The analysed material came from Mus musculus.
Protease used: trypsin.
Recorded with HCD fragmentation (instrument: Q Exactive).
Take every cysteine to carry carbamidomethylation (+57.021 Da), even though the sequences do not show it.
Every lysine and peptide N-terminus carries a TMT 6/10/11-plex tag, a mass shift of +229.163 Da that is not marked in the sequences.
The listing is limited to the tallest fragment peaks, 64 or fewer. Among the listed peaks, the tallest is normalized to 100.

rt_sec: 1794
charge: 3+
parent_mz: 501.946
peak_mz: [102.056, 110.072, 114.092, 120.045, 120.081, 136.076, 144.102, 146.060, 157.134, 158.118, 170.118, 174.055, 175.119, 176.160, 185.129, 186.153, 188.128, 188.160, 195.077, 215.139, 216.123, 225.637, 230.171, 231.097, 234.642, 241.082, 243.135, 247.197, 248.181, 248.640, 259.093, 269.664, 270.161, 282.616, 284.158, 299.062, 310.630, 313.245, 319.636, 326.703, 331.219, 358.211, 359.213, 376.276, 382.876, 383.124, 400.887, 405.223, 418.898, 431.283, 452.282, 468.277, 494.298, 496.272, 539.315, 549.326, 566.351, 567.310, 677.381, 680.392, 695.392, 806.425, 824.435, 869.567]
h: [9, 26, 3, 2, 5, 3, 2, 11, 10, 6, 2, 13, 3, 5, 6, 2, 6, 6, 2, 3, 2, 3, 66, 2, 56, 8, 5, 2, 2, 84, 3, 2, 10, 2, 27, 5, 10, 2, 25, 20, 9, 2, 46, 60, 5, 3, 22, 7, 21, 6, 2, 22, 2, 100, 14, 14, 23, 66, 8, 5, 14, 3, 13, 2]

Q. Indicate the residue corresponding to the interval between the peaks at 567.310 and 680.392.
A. The two peaks differ by 113.082; this matches leucine or isoleucine (L/I), residue mass 113.084.

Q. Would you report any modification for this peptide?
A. Yes, this peptide has oxidation to kynurenine on W7.

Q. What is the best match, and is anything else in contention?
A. EHAIEEW[Trp->Kynurenin]K
Estimated confidence: 90%

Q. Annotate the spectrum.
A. [(376.276, "y1"), (566.351, "y2"), (695.392, "y3"), (824.435, "y4"), (359.213, "b1"), (496.272, "b2"), (248.640, "b2(2+)"), (567.310, "b3"), (284.158, "b3(2+)"), (680.392, "b4"), (405.223, "b5(2+)"), (549.326, "y2-NH3"), (677.381, "y3-H2O"), (806.425, "y4-H2O"), (331.219, "a1"), (468.277, "a2"), (539.315, "a3"), (157.134, "int AI-CO"), (185.129, "int AI"), (215.139, "int IE-CO"), (231.097, "int EE-CO"), (241.082, "int EE-H2O"), (243.135, "int IE"), (259.093, "int EE"), (102.056, "imm E"), (110.072, "imm H"), (230.171, "intact tag")]

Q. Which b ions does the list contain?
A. b1, b2, b3, b4 and b5.

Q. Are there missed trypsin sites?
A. None present.